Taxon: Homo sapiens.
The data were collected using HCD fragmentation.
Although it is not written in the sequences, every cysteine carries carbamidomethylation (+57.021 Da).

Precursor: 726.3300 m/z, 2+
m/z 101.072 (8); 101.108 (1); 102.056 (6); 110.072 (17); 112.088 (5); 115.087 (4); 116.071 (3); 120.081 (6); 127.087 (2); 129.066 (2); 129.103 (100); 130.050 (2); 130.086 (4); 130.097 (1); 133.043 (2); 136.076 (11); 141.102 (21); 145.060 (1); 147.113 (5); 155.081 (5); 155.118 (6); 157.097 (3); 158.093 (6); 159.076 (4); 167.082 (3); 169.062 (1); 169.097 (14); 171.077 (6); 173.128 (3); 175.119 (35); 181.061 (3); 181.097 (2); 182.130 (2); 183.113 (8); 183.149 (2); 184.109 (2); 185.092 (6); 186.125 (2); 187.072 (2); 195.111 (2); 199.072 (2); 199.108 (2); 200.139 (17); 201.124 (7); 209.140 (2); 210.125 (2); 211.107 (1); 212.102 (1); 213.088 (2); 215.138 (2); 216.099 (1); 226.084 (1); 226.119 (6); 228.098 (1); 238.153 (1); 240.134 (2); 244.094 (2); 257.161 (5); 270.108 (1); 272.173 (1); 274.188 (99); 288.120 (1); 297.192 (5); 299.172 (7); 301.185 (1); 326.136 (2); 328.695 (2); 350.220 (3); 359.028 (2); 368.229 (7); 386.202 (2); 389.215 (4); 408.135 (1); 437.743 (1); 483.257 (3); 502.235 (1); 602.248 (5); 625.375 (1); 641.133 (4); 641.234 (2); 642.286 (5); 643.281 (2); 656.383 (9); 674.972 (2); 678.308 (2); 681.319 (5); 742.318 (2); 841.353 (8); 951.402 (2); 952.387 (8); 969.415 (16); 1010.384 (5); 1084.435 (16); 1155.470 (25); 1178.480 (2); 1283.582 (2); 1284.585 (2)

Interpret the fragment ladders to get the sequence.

Precursor at m/z 726.3300 and 2+, hence neutral mass 1450.645 Da.

The y ions, taken from the C-terminus, build up from water plus a proton (19.018):
y1 175.119: +156.101 = R
y2 274.188: +99.069 = V
y3 389.215: +115.027 = D
y5 681.319: +292.104 = a mass that would fit E + Y
y6 841.353: +160.034 = C(+57.02)
y7 969.415: +128.062 = Q
y8 1084.435: +115.020 = D
y9 1155.470: +71.035 = A
y10 1283.582: +128.112 = K
The last y ion falls 168.07 short of MH+, which corresponds to a mass that would fit A + P

b ions, from the N-terminus, starting at a proton (1.007):
b2 169.097: +168.090 = a mass that would fit A + P
b3 297.192: +128.095 = K
b4 368.229: +71.037 = A
b5 483.257: +115.028 = D
b(n) 1178.480: +695.223 = residues not identified by this step
MH+ less water exceeds the last b ion by 255.16, corresponding to a mass that would fit R + V

Reading, N- to C-terminus: [168.090]KADQC[292.104]DVR (unresolved stretches are given as masses).

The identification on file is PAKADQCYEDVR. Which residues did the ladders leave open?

168.090 Da is PA, whose residues add up to 168.090.
292.104 Da is YE, whose residues add up to 292.106.
Its calculated mass is 1450.651 Da, and the precursor gives 1450.645.

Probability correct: 99%
Peak assignments:
y2: 274.19
y1: 175.12
y9: 1155.47
a2: 141.10
int. AK: 200.14
y7: 969.42
y8: 1084.44
b2: 169.10
Imm-Y: 136.08
y7-NH3: 952.39
Imm-Q: 101.07
y6: 841.35
b4: 368.23
y1-NH3: 158.09
Imm-E: 102.06
Imm-R-NH3: 112.09
y5: 681.32
y10²⁺: 642.29
y2-NH3: 257.16
b3: 297.19
int. AD-CO: 159.08
y3: 389.22
b5: 483.26
b4-H2O: 350.22
Imm-C(cam): 133.04
y7-H2O: 951.40
b10: 1178.48
int. AD: 187.07
y10+i: 1284.59
int. DQ: 244.09
int. AKAD: 386.20
y10: 1283.58
Imm-K: 101.11
int. DQ-CO: 216.10